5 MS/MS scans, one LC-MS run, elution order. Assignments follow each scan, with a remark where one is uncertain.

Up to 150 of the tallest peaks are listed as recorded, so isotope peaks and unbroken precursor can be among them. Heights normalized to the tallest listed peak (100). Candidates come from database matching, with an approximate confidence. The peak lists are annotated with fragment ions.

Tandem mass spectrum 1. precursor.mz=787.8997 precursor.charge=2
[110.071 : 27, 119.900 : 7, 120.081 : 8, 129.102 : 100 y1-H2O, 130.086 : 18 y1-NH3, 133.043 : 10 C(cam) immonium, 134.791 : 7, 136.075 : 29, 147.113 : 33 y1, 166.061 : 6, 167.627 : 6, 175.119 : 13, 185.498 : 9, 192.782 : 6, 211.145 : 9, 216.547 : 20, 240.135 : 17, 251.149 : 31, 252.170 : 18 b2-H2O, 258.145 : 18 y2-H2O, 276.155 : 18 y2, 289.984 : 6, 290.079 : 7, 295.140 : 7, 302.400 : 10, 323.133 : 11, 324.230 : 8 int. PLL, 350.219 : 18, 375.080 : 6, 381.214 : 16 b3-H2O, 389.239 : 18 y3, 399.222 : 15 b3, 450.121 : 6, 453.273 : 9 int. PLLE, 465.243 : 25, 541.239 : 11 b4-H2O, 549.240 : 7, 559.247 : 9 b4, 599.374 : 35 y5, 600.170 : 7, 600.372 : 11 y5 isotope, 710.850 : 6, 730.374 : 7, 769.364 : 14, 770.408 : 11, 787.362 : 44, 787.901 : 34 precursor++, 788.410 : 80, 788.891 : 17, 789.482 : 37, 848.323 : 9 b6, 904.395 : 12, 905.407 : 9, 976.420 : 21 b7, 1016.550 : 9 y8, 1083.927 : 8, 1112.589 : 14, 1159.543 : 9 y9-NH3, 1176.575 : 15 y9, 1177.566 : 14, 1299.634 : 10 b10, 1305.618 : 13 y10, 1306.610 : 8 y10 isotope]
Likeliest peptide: [Formyl]-LKEC[Carbamidomethyl]C[Carbamidomethyl]EKPLLEK
Conf.: good, 90%
Alternative assignments: n/a
PTMs: formylation on the N-terminus, carbamidomethylation on C4 and carbamidomethylation on C5; Calculated mass: 1573.7844 Da; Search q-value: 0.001; Source protein: Albumin (ALB, P02768); Neutral mass: 1573.785 Da

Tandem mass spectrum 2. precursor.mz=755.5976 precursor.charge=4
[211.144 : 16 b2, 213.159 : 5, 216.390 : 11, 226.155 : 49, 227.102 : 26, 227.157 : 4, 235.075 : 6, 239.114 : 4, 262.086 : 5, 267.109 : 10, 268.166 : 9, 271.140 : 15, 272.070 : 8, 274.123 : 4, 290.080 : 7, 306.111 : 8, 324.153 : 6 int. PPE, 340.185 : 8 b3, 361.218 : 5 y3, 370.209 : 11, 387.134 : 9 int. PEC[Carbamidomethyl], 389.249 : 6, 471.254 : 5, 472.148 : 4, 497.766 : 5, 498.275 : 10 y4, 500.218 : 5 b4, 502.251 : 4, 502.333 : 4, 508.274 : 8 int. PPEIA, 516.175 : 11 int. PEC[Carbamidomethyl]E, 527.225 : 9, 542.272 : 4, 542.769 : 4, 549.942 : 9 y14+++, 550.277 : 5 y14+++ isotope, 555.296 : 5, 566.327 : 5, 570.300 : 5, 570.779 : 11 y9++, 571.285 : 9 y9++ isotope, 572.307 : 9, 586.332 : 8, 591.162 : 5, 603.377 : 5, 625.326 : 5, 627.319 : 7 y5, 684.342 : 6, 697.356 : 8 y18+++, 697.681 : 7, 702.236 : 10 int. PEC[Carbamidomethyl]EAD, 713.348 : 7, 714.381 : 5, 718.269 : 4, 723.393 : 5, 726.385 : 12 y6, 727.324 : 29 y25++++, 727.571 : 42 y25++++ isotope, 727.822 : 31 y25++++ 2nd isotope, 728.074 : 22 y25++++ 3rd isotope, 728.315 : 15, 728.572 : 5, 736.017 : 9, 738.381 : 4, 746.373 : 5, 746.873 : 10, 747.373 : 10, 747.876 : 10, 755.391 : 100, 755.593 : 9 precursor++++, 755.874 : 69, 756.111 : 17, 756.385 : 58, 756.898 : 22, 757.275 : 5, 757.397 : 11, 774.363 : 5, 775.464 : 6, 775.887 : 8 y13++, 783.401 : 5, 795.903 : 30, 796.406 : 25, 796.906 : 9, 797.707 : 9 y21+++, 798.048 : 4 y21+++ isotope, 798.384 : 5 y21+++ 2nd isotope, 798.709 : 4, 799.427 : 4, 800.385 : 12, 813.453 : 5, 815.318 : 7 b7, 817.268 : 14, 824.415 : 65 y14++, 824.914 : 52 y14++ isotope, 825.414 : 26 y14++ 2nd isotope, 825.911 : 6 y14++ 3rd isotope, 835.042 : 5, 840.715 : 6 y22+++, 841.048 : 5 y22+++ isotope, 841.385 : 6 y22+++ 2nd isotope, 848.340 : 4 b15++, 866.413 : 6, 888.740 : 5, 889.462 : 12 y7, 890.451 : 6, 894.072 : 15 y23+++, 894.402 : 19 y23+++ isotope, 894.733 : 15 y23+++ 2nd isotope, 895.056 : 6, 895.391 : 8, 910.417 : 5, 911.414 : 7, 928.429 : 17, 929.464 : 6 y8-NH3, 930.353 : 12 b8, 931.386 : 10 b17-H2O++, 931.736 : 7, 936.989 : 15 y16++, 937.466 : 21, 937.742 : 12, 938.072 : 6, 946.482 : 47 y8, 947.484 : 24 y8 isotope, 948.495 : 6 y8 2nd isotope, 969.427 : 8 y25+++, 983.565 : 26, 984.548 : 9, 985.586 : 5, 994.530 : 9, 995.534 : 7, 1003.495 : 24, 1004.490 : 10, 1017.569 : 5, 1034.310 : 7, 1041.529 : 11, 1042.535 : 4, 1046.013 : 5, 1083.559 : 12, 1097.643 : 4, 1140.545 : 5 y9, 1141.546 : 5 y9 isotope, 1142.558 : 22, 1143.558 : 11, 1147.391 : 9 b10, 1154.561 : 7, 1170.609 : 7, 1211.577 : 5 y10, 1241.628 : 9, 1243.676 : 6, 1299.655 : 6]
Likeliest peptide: LPEC[Carbamidomethyl]EADDGC[Carbamidomethyl]PKPPEIAH[Carbamidomethyl]GYVEHSVR
Conf.: tentative, 55%
Alternative assignments: LPEC[Carbamidomethyl]EADDGC[Carbamidomethyl]PKPPEIAHGYVE[Carbamidomethyl]HSVR - speculative, 10%; LPEC[Carbamidomethyl]EADDGC[Carbamidomethyl]PKPPEIAHGYVEH[Carbamidomethyl]SVR - speculative, 5%
The peaks do not settle the modification site.
Neutral mass: 3018.361 Da

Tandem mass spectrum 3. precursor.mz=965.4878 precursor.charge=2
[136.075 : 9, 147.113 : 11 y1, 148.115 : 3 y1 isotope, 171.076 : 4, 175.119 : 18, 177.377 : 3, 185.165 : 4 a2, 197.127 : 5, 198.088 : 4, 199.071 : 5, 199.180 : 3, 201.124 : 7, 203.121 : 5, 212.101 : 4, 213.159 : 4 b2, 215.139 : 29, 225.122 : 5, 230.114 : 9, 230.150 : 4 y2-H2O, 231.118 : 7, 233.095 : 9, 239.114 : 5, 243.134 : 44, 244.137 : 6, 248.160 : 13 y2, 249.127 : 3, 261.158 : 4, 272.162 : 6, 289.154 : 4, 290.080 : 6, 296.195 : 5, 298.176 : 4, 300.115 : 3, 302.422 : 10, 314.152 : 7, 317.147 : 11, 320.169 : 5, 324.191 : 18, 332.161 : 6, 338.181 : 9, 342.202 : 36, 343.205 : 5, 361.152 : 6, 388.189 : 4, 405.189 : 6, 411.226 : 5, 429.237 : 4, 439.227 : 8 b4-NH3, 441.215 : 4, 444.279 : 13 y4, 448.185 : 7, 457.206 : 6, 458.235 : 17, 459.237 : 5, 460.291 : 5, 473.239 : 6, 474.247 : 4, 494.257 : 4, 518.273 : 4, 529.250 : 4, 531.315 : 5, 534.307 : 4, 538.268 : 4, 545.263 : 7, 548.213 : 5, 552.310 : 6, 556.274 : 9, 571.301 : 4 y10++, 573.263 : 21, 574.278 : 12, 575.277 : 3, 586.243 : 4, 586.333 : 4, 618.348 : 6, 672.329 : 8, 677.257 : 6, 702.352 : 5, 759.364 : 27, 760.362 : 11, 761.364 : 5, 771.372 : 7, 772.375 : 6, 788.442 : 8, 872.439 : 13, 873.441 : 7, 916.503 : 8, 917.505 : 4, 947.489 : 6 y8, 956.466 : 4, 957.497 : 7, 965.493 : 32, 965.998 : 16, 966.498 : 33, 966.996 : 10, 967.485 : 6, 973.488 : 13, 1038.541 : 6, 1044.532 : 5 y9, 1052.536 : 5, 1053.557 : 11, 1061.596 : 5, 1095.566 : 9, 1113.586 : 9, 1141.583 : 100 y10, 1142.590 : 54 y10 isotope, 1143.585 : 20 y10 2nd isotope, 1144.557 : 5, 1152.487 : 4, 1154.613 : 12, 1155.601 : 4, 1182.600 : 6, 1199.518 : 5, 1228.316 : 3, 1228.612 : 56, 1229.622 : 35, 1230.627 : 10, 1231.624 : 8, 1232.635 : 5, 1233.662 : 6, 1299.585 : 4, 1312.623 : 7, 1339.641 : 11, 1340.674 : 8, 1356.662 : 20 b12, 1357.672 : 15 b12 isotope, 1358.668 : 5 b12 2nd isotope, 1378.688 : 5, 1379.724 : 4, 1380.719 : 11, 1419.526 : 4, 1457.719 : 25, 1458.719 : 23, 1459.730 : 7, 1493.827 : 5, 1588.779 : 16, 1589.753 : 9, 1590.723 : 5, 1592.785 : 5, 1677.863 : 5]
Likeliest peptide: VINEETTPPVM[Oxidation]EQPVTK with an M+2 precursor
Conf.: fair, 65%
Alternative assignments: VIN[Deamidated]EETTPPVM[Oxidation]EQPVTK with an M+1 precursor - speculative, 25%
A deamidated peptide is hard to tell from a heavier isotope of the unmodified one.
Source protein: WD repeat-containing protein 87 (WDR87, Q6ZQQ6); Neutral mass: 1928.961 Da (M+2 peak)

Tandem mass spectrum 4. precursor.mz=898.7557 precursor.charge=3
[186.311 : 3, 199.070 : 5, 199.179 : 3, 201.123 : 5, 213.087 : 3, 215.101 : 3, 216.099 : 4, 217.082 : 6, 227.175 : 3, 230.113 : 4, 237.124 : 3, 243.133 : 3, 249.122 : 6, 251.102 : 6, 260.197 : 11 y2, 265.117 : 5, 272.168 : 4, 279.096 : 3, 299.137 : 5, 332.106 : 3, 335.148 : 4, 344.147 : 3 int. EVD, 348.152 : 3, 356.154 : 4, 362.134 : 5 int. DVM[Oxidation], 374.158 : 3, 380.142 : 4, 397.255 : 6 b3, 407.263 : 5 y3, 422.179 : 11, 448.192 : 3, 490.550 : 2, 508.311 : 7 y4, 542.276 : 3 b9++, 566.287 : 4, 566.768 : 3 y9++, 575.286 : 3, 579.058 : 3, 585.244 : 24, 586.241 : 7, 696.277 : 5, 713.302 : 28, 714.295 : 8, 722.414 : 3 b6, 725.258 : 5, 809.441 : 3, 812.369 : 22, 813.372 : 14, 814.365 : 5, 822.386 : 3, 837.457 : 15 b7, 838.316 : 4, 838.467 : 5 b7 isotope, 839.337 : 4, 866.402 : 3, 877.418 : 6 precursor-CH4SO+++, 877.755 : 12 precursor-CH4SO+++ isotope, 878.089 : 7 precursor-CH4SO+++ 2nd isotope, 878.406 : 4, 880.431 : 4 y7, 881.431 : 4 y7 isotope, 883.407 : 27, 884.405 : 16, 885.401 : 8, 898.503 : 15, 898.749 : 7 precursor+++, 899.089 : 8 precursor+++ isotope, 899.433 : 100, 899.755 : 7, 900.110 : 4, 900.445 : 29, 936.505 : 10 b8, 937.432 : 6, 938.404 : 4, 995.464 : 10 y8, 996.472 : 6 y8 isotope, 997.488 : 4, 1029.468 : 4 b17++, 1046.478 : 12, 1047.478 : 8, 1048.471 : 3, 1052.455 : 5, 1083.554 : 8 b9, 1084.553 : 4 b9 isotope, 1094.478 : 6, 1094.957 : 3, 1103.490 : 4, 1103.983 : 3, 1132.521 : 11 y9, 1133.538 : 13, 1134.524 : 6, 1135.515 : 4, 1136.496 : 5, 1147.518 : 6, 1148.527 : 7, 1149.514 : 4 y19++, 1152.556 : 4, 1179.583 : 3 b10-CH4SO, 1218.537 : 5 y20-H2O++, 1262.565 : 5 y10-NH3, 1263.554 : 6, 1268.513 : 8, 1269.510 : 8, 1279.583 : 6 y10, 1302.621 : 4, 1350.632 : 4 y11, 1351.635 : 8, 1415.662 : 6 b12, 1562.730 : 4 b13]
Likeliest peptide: [Formyl]-LVRPEVDVM[Oxidation]C[Carbamidomethyl]TAFHDNEETFLK
Conf.: fair, 70%
Alternative assignments: n/a
Neutral mass: 2693.245 Da

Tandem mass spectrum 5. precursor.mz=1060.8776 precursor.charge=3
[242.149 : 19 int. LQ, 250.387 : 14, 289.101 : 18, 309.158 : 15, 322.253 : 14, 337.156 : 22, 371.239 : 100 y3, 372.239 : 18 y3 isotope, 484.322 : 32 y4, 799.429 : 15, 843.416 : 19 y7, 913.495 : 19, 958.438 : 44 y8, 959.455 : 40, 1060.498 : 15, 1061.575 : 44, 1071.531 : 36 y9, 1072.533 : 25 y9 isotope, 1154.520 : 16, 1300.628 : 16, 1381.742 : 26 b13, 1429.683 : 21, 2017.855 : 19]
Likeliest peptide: DKGQAGLQ[Deamidated]RALEILQEEDLIDEDDIPVR with an M+1 precursor
Conf.: speculative, 25%
Alternative assignments: DKGQ[Deamidated]AGLQRALEILQEEDLIDEDDIPVR with an M+1 precursor - speculative, 25%
Neutral mass: 3179.611 Da (M+1 peak)

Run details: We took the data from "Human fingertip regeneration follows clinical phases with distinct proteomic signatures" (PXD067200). The sample material stems from Homo sapiens. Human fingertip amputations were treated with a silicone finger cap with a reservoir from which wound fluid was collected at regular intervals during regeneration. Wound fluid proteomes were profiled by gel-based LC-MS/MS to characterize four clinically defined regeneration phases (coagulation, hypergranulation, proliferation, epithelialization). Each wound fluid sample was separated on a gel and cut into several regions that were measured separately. Sample conditions: material: wound fluid; clinical group: fingertip amputation wound; treatment: silicone finger cap. The proteins underwent trypsin digestion. The mass spectrometer used for acquisition was Q Exactive HF.